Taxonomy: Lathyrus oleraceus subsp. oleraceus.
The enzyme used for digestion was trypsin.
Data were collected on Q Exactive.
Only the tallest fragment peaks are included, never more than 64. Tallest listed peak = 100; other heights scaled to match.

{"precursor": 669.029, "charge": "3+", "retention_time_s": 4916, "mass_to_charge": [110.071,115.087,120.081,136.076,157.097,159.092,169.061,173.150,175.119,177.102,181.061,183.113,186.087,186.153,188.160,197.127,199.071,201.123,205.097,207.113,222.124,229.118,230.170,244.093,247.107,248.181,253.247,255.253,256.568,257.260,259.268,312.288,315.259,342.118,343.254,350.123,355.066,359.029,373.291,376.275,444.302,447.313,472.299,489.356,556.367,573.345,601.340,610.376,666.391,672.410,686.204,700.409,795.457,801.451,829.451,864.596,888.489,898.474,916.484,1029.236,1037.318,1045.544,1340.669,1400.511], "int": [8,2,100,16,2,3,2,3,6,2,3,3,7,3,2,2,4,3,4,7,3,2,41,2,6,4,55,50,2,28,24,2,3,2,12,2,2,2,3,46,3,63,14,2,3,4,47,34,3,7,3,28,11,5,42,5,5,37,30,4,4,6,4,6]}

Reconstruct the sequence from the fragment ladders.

The precursor ion (m/z 669.029, charge 3+) has a neutral mass of 2004.065 Da.

y-ion ladder, read starting at the C-terminus, from H2O plus a proton (19.018):
y1 376.275: +357.257 = K(+229.16)
y2 447.313: +71.038 = A
y3 610.376: +163.063 = Y
y5 795.457: +185.081 = maybe A + N, or G + Q; order not shown
The whole peptide (MH+) lies 1209.62 above the last y ion, matching a gap, left open

b series, N-terminal residue first, counted from a proton (1.007):
b1 343.254: +342.247 = L/I with the terminal +229.16
b2 472.299: +129.045 = E
b3 601.340: +129.041 = E
b4 700.409: +99.069 = V
b5 829.451: +129.042 = E
b6 916.484: +87.033 = S

Joining the ladders at b 916.484 and y 795.457: 294.14 = maybe F + F

Together the steps give (tmt)-LEEVES<gap 294.14><gap 185.081>YAK(tmt), with each open stretch written as its mass. L stands for leucine or isoleucine, which have the same mass.

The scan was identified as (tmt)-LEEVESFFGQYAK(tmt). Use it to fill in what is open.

FF weighs 294.137, for the gap of 294.14.
GQ weighs 185.080, for the gap of 185.081.
Calculated mass 2004.061 Da; observed 2004.065 Da.

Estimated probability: 99%
Peak annotations:
120.081 imm. F
447.313 y2
601.340 b3
376.275 y1
829.451 b5
230.170 intact tag
898.474 b6-H2O
610.376 y3
916.484 b6
700.409 b4
136.076 imm. Y
472.299 b2
343.254 b1
795.457 y5
186.087 int(GQ)
672.410 a4
1045.544 b7-H2O
801.451 a5
888.489 a6
573.345 a3
205.097 int(FG)
444.302 a2
201.123 int(EV-CO)
315.259 a1
229.118 int(EV)
177.102 int(FG-CO)